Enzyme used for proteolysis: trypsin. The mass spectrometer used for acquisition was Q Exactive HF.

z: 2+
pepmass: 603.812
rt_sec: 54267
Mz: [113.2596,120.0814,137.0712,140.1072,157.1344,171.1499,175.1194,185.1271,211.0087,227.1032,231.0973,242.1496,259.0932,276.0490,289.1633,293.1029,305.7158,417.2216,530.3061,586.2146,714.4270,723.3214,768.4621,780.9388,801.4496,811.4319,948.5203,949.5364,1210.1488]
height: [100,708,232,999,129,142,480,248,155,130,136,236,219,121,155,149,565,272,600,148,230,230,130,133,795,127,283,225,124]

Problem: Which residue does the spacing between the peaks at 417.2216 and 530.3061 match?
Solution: That is a gap of 113.0845, so it matches leucine or isoleucine (L/I) (residue mass 113.0841).

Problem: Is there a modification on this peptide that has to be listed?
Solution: Yes, this peptide carries propionylation on K5.

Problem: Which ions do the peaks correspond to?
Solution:
m/z 175.1194: y1
m/z 289.1633: y2
m/z 417.2216: y3
m/z 530.3061: y4
m/z 714.4270: y5
m/z 948.5203: y7
m/z 259.0932: b2
m/z 231.0973: a2
m/z 242.1496: int LQ
m/z 120.0814: Imm-F

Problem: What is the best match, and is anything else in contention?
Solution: EEFSK(prop)LQNR (confidence 0.90)